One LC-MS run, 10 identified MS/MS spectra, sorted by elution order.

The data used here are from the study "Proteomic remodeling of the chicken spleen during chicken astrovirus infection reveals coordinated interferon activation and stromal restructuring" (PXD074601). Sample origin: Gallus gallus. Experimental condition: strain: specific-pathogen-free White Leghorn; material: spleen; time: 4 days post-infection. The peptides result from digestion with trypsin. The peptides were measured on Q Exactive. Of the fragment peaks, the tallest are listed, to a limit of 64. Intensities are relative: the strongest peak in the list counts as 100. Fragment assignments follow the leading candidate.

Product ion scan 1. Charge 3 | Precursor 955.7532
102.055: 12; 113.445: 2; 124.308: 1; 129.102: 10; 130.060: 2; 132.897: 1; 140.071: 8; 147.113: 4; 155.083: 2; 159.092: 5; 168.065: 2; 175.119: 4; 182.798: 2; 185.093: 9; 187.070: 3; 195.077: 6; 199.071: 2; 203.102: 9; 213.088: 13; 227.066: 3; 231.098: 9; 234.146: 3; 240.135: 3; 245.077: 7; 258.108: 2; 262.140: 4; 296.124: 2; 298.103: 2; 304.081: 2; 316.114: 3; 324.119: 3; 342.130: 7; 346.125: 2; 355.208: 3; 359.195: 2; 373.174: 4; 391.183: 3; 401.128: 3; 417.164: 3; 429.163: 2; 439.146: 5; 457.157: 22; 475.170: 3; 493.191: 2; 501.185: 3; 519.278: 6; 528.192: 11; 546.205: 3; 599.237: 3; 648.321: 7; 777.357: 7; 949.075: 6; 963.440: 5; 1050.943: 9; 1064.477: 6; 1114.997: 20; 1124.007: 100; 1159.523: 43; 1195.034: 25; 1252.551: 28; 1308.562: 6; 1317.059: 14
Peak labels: y1 (147.113) | y2 (262.140) | y3 (391.183) | y4 (519.278) | y5 (648.321) | y6 (777.357) | y7 (963.440) | y8 (1064.477) | y18++ (1124.007) | y19++ (1159.523) | y20++ (1195.034) | y21++ (1252.551) | y22++ (1317.059) | b2 (231.098) | b4 (475.170) | b5 (546.205) | y1-H2O (129.102) | y3-H2O (373.174) | y18-H2O++ (1114.997) | b2-H2O (213.088) | b3-H2O (342.130) | b4-H2O (457.157) | b5-H2O (528.192) | b6-H2O (599.237) | b12-NH3 (1308.562) | a1 (102.055) | a2 (203.102) | parent-H2O+++ (949.075) | int. DA (187.070) | int. ED-H2O (227.066) | int. AAP (240.135) | int. ED (245.077) | int. QE (258.108) | int. EDA-H2O (298.103) | int. EDA (316.114) | int. TED (346.125) | int. PTR (355.208) | int. TEDA (417.164) | imm. W (159.092)
Assignment: ETEDAAPTRPQEESEETWEEKEDK with an M+2 precursor - secure
Chemical formula: C118H179N31O52 | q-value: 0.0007 | Measured neutral mass: 2864.238 Da (M+2 peak)

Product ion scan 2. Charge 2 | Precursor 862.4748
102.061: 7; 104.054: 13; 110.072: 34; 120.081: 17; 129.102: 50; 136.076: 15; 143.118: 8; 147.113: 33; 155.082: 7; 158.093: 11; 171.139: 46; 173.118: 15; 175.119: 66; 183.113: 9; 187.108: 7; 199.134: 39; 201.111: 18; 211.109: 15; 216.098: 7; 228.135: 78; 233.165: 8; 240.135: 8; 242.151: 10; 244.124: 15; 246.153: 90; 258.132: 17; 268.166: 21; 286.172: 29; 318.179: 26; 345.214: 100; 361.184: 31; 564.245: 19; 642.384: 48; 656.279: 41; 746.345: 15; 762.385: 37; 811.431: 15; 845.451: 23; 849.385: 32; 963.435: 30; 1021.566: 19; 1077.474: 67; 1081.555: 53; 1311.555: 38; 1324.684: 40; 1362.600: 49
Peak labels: y1 (147.113) | y3 (345.214) | y6 (642.384) | y9 (1021.566) | y12 (1324.684) | b10 (1081.555) | y1-H2O (129.102) | b3-H2O (268.166) | imm. H (110.072)
Assignment: VVSISSEHLEPVTPTK with an M+1 precursor - probable
Chemical formula: C76H127N19O26 | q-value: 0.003 | Measured neutral mass: 1722.935 Da (M+1 peak)

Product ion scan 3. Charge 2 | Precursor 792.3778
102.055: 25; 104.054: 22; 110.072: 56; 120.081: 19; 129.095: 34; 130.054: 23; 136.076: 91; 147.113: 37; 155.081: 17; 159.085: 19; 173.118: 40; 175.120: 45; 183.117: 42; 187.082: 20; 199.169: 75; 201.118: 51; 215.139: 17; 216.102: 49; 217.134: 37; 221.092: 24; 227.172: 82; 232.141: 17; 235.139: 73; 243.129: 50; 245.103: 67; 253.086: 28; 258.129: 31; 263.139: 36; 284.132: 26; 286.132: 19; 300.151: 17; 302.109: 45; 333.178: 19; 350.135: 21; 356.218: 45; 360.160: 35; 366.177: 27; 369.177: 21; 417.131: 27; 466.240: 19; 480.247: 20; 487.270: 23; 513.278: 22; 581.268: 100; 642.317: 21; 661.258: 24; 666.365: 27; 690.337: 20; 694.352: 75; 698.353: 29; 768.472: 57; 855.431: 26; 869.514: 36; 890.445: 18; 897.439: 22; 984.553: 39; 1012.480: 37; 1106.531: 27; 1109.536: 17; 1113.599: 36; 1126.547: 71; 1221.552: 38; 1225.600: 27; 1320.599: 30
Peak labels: y1 (147.113) | y3 (333.178) | y4 (480.247) | y6 (698.353) | y9 (1012.480) | b4-NH3 (369.177) | imm. E (102.055) | imm. F (120.081)
Assignment: VTANGQDAQFAFGEK with an M+1 precursor - probable
Chemical formula: C69H103N19O24 | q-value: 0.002 | Measured neutral mass: 1582.741 Da (M+1 peak)

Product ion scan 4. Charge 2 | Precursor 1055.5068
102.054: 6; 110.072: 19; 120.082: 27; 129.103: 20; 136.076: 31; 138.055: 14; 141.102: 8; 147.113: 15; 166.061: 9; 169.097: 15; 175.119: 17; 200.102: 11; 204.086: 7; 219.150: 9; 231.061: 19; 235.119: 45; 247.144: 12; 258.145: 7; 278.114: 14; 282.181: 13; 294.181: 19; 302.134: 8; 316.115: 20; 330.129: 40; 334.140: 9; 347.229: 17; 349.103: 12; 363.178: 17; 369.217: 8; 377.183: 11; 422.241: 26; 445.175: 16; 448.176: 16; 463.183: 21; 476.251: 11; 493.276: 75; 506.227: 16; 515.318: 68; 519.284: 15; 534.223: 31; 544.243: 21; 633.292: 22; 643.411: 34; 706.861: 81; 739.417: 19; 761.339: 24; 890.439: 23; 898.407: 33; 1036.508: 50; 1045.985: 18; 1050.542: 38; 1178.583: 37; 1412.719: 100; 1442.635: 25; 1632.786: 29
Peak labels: y1 (147.113) | y3 (347.229) | y5 (515.318) | y6 (643.411) | y9 (1050.542) | y12 (1412.719) | y12++ (706.861) | y14 (1632.786) | y15++ (890.439) | b2 (231.061) | b3 (330.129) | b5 (534.223) | y1-H2O (129.103) | a3 (302.134) | a5 (506.227) | parent-H2O++ (1045.985) | int. PA-CO (141.102) | int. PA (169.097) | int. VF-CO (219.150) | int. PH (235.119) | int. VF (247.144) | int. PAL (282.181) | int. PHQ (363.178) | imm. E (102.054) | imm. H (110.072) | imm. F (120.082) | imm. Y (136.076)
Assignment: DDVFGYPHQYEDKPALSK with an M+1 precursor - secure
Chemical formula: C96H137N23O31 | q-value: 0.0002 | Measured neutral mass: 2108.999 Da (M+1 peak)

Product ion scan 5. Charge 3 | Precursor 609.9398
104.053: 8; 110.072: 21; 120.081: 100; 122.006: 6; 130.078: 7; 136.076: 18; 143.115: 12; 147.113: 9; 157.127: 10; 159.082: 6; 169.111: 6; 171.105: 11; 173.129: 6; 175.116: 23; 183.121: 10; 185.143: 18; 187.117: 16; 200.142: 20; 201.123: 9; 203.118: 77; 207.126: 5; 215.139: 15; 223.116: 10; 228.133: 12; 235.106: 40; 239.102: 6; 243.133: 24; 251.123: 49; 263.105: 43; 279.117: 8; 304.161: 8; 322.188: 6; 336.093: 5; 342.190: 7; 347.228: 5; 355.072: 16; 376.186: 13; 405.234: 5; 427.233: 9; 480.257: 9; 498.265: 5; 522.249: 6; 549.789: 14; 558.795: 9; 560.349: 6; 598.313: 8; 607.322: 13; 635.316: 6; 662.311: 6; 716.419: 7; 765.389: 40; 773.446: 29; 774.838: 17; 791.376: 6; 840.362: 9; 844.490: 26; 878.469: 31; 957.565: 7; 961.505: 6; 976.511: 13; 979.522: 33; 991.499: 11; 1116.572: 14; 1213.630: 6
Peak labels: y1 (175.116) | y4 (480.257) | y7 (765.389) | y8 (878.469) | y9 (979.522) | y10 (1116.572) | y10++ (558.795) | y11 (1213.630) | y11++ (607.322) | y14++ (774.838) | y15++ (840.362) | b2 (279.117) | y9-H2O (961.505) | y10-H2O++ (549.789) | y11-H2O++ (598.313) | a2 (251.123) | int. TI (215.139) | int. VEF (376.186) | imm. M (104.053) | imm. H (110.072) | imm. F (120.081)
Assignment: FMADC[+45.9877]PHTIGVEFGTR with an M+1 precursor - secure
Chemical formula: C79H119N21O23S3 | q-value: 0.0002 | Measured neutral mass: 1826.798 Da (M+1 peak)

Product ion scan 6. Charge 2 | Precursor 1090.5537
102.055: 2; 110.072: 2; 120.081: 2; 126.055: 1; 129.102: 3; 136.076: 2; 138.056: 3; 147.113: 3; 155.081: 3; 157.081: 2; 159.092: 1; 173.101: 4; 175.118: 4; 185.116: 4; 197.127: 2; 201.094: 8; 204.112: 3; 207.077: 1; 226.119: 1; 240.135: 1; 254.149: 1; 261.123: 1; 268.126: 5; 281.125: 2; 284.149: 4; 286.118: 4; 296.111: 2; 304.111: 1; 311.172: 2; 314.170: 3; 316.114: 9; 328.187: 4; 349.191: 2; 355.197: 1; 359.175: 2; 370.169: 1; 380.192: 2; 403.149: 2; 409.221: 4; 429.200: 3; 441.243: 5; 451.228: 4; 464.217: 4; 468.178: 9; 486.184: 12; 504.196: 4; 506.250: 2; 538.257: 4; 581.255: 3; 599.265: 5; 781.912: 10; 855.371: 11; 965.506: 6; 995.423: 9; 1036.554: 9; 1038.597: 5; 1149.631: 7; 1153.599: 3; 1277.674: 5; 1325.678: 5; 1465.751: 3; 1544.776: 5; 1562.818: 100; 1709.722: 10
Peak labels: y1 (175.118) | y3 (409.221) | y4 (538.257) | y8 (965.506) | y9 (1036.554) | y10 (1149.631) | y11 (1277.674) | y13 (1465.751) | y14 (1562.818) | y14++ (781.912) | b3 (316.114) | b4 (403.149) | b5 (504.196) | b5-H2O (486.184) | b6-H2O (599.265) | int. DST (304.111) | imm. E (102.055) | imm. Y (136.076)
Assignment: AEDSTIPSTQLASQVIEYAR with an M+1 precursor - secure
Chemical formula: C93H151N25O35 | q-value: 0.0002 | Measured neutral mass: 2179.093 Da (M+1 peak)

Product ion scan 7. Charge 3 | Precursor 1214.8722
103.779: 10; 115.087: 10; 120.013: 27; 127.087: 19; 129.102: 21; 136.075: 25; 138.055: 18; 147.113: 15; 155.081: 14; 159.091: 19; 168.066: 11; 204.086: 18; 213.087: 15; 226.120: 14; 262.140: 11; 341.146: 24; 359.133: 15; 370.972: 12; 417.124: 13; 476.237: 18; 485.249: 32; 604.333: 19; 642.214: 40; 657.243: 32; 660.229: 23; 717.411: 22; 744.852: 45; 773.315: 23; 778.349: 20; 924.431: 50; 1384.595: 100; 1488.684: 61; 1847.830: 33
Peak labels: y1 (147.113) | y2 (262.140) | y4 (476.237) | y5 (604.333) | y6 (717.411) | y13 (1488.684) | y13++ (744.852) | y16 (1847.830) | y16++ (924.431) | y25++ (1384.595) | b4 (417.124) | b6 (660.229) | b7 (773.315) | y1-H2O (129.102) | b6-H2O (642.214) | int. PD (213.087) | int. PQ (226.120) | int. PQD (341.146) | int. DWG (359.133) | imm. Y (136.075) | imm. W (159.091)
Assignment: EGDDWGIVPQDGSGDTYPDFPEDSDIDLKDVDK with an M+3 precursor - probable
Chemical formula: C157H227N37O63 | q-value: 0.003 | Measured neutral mass: 3641.595 Da (M+3 peak)

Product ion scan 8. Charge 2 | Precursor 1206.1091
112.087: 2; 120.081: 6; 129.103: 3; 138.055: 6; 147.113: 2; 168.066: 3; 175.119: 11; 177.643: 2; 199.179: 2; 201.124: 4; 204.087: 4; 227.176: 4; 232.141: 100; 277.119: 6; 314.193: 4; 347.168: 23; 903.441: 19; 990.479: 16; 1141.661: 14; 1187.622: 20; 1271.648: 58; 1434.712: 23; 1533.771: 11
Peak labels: y1 (147.113) | y8 (903.441) | y9 (990.479) | y12 (1271.648) | y13 (1434.712) | y14 (1533.771) | b2 (227.176) | y1-H2O (129.103) | a2 (199.179) | int. LS (201.124) | int. FE (277.119) | imm. F (120.081)
Assignment: LLSSAFEEVYPALSPDDQTSLK with an M+1 precursor - probable
Chemical formula: C108H168N24O38 | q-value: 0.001 | Measured neutral mass: 2410.204 Da (M+1 peak)

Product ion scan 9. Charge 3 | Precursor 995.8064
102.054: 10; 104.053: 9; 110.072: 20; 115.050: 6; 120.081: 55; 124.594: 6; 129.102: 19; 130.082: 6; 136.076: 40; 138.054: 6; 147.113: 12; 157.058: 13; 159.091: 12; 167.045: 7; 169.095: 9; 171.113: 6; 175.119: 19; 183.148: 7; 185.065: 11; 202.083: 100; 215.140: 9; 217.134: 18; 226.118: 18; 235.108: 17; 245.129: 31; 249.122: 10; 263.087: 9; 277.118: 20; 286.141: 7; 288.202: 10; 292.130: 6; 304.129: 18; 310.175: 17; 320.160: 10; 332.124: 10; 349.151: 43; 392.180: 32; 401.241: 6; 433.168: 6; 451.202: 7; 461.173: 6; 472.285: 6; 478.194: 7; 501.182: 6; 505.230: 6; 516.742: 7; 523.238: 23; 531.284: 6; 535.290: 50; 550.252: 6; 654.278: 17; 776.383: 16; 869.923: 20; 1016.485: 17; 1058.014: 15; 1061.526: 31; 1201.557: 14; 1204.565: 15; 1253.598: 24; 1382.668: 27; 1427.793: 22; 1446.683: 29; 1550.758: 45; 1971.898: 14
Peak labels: y1 (147.113) | y2 (310.175) | y4 (535.290) | y9 (1061.526) | y9++ (531.284) | y12 (1382.668) | y14 (1550.758) | y16++ (869.923) | y21++ (1204.565) | b2 (202.083) | b3 (349.151) | b4 (478.194) | y1-H2O (129.102) | b3-NH3 (332.124) | b4-NH3 (461.173) | int. PF-CO (217.134) | int. PQ (226.118) | int. PF (245.129) | int. FE-CO (249.122) | int. MM (263.087) | int. FE (277.118) | int. STP (286.141) | int. QY (292.130) | int. PFFM (523.238) | int. PFFMM (654.278) | imm. E (102.054) | imm. M (104.053) | imm. H (110.072) | imm. F (120.081) | imm. Y (136.076) | imm. W (159.091)
Assignment: SNFEPFFMMISTPAPHSPWTAAPQYK with an M+3 precursor - probable
Chemical formula: C140H196N32O37S2 | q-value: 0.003 | Measured neutral mass: 2984.397 Da (M+3 peak)

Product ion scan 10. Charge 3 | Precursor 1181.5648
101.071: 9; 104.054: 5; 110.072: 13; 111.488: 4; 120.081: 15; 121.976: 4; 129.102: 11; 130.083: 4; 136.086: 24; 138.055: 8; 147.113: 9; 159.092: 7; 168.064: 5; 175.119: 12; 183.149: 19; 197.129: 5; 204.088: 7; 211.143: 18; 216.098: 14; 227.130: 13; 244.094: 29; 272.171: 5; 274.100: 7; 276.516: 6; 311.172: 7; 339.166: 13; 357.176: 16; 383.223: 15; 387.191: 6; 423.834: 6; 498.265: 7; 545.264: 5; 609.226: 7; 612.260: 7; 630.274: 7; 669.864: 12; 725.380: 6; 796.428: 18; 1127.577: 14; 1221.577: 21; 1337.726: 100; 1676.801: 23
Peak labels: y1 (147.113) | y4 (498.265) | y7 (796.428) | y10 (1127.577) | y12 (1337.726) | b2 (244.094) | b3 (357.176) | b6 (630.274) | y1-H2O (129.102) | b3-H2O (339.166) | b6-H2O (612.260) | a2 (216.098) | int. PI-CO (183.149) | int. VP (197.129) | int. PI (211.143) | imm. Q (101.071) | imm. M (104.054) | imm. H (110.072)
Assignment: ENLASDMYLISQMDSDQYVPIMTVANLDHVK with an M+2 precursor - probable
Chemical formula: C153H242N38O52S3 | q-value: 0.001 | Measured neutral mass: 3541.673 Da (M+2 peak)